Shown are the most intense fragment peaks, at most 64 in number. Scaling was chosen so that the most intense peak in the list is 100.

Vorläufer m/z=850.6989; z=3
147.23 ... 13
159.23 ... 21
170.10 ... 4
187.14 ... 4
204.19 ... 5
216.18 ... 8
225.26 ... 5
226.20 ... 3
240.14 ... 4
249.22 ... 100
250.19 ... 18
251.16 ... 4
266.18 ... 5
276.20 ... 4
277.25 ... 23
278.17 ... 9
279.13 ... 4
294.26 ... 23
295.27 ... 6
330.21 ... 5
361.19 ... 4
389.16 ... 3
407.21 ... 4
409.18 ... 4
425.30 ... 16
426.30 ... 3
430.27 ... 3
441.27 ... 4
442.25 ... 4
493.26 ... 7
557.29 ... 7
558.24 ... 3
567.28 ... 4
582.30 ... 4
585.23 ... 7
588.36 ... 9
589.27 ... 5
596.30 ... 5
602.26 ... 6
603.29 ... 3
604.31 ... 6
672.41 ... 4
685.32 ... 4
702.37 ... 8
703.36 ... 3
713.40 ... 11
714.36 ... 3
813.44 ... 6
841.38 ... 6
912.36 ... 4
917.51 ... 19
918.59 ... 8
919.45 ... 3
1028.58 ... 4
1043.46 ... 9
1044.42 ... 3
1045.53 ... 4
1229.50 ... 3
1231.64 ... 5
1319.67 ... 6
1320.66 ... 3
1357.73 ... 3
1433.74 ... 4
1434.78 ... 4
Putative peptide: YIMDNSHQQSDWQSQNYMFK, 99%
PTMs: none
Share of listed intensity explained: 57%
Cleavages seen: 10 of 19
Order not fixed by the main ion series: Y1-I2, M3-Q9, S10-D11, S14-Q15
Peak annotations:
147.23 ... 13 y_1
159.23 ... 21 Imm-W
170.10 ... 4 n/a
187.14 ... 4 n/a
204.19 ... 5 n/a
216.18 ... 8 n/a
225.26 ... 5 n/a
226.20 ... 3 n/a
240.14 ... 4 n/a
249.22 ... 100 a_2
250.19 ... 18 n/a
251.16 ... 4 n/a
266.18 ... 5 n/a
276.20 ... 4 n/a
277.25 ... 23 b_2
278.17 ... 9 n/a
279.13 ... 4 n/a
294.26 ... 23 y_2
295.27 ... 6 n/a
330.21 ... 5 n/a
361.19 ... 4 n/a
389.16 ... 3 n/a
407.21 ... 4 n/a
409.18 ... 4 n/a
425.30 ... 16 y_3
426.30 ... 3 y_3 M+1
430.27 ... 3 n/a
441.27 ... 4 n/a
442.25 ... 4 n/a
493.26 ... 7 n/a
557.29 ... 7 n/a
558.24 ... 3 n/a
567.28 ... 4 n/a
582.30 ... 4 n/a
585.23 ... 7 n/a
588.36 ... 9 y_4
589.27 ... 5 y_4 M+1
596.30 ... 5 n/a
602.26 ... 6 n/a
603.29 ... 3 n/a
604.31 ... 6 n/a
672.41 ... 4 n/a
685.32 ... 4 n/a
702.37 ... 8 y_5
703.36 ... 3 y_5 M+1
713.40 ... 11 n/a
714.36 ... 3 n/a
813.44 ... 6 y_6-NH3
841.38 ... 6 n/a
912.36 ... 4 n/a
917.51 ... 19 y_7
918.59 ... 8 y_7 M+1
919.45 ... 3 n/a
1028.58 ... 4 y_8-NH3
1043.46 ... 9 n/a
1044.42 ... 3 n/a
1045.53 ... 4 y_8
1229.50 ... 3 n/a
1231.64 ... 5 y_9
1319.67 ... 6 b_11
1320.66 ... 3 b_11 M+1
1357.73 ... 3 n/a
1433.74 ... 4 y_11
1434.78 ... 4 y_11 M+1

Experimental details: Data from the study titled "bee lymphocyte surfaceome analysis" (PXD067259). The sample was sourced from Apis mellifera. The study maps the cell surface proteome (surfaceome) of honey bee hemocytes to catalogue proteins that mediate immune cell interactions. Hemocytes were shaved with trypsin to release surface peptides, which were analysed by shotgun proteomics alongside transcriptomics. Experimental condition: material: hemocytes; extract: cell-surface tryptic shaving peptides. Enzyme used for proteolysis: trypsin. Instrument: Orbitrap Exploris 240, HCD. Fragment masses are of low resolution, good to about 0.5 m/z.